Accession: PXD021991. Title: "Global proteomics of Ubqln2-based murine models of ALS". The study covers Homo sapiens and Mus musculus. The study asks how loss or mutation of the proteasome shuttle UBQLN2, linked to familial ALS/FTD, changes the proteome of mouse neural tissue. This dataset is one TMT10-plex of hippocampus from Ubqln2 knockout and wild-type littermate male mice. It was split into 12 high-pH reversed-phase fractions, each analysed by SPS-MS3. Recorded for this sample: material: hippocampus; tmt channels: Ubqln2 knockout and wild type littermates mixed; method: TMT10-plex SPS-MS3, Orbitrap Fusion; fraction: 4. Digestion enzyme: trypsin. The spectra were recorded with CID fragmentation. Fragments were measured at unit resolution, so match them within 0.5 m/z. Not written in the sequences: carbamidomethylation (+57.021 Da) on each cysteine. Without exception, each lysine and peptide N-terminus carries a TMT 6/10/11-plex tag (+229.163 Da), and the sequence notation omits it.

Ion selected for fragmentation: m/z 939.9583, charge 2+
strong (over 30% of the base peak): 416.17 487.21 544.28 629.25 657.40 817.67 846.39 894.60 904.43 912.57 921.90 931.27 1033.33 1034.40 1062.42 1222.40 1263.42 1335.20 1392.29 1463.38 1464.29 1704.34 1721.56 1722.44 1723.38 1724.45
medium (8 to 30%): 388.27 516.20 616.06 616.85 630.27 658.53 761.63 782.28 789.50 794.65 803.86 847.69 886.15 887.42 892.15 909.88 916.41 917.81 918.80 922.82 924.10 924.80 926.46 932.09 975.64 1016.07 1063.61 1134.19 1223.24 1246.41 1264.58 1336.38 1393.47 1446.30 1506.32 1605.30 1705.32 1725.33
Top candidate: GEQLCSETEENVVR
Probability: 0.99
Monoisotopic mass: 1877.8992 Da
Share of listed intensity explained: 51%
Bonds covered: 8 of 13
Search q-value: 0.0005
Protein match: Ribonucleoside-diphosphate reductase subunit M2 B (Rrm2b, Q6PEE3)
Location: 15-28
Organism: Mus musculus
Order not shown by the fragments: G1-E2, T8-E9, N11-R14
Peak annotations: 388.27 a2, 416.17 b2, 487.21 y4, 516.20 a3, 544.28 b3, 616.06 y5, 629.25 a4, 657.40 b4, 658.53 b4 isotope, 846.39 y7, 886.15 b6-H2O, 887.42 b6-NH3, 904.43 b6, 931.27 parent-H2O++, 975.64 y8, 1033.33 b7, 1034.40 b7 isotope, 1062.42 y9, 1063.61 y9 isotope, 1222.40 y10, 1223.24 y10 isotope, 1246.41 b9-NH3, 1263.42 b9, 1264.58 b9 isotope, 1335.20 y11, 1336.38 y11 isotope, 1392.29 b10, 1393.47 b10 isotope, 1463.38 y12, 1464.29 y12 isotope